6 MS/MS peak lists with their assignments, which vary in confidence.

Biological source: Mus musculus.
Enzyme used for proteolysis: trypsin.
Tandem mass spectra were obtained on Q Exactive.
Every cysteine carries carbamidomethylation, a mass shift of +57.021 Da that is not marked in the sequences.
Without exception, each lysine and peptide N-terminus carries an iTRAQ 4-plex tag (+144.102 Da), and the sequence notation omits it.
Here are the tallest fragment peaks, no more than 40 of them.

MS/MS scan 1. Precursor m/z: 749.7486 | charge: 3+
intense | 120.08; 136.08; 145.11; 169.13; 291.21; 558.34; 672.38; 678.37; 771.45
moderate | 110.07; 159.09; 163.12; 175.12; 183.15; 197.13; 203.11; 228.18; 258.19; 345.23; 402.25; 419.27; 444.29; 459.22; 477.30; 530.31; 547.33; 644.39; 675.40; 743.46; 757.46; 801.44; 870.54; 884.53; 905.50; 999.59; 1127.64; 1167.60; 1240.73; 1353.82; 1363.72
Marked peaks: {"291.21": "y_1+", "477.30": "y_2+", "1363.72": "y_10+", "672.38": "b_4+", "884.53": "b_6+", "644.39": "a_4+", "159.09": "imm(W)", "145.11": "whole tag"}
Interpretation: ERELIVLRSENGETWK - moderate

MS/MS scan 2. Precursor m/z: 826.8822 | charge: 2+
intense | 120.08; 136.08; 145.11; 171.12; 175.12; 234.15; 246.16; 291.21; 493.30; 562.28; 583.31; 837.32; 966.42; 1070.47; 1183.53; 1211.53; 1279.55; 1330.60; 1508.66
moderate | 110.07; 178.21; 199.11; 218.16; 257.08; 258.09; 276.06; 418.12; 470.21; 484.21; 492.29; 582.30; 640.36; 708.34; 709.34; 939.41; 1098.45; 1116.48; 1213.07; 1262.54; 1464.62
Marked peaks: none
Interpretation: no peptide assigned

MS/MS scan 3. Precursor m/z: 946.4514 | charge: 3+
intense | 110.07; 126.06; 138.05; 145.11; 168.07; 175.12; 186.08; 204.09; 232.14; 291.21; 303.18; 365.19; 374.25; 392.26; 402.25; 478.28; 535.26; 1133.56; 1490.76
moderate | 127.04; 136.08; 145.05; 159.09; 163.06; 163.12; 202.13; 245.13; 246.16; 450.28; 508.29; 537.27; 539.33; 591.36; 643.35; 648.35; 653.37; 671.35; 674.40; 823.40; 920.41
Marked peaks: none
Interpretation: no peptide assigned

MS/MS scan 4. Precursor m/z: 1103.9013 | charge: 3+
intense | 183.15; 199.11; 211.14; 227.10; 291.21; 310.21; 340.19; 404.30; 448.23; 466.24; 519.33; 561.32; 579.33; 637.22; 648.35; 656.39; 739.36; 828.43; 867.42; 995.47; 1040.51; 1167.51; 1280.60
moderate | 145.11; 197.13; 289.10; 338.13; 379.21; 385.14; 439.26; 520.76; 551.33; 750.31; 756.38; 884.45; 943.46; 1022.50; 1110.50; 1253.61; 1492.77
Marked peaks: none
Interpretation: none found

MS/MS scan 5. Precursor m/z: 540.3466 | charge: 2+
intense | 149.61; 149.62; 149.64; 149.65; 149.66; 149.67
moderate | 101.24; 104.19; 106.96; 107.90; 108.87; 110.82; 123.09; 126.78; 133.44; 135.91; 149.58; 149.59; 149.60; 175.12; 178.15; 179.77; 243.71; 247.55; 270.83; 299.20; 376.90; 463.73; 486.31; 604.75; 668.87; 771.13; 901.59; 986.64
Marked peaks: none
Interpretation: no confident match

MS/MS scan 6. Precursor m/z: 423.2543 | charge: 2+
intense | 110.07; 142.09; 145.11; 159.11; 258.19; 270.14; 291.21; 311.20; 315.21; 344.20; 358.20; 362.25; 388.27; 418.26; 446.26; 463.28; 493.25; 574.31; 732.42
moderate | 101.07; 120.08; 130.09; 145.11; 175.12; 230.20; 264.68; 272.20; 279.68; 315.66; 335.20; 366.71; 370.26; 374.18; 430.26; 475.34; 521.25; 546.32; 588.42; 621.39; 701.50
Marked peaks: none
Interpretation: no confident match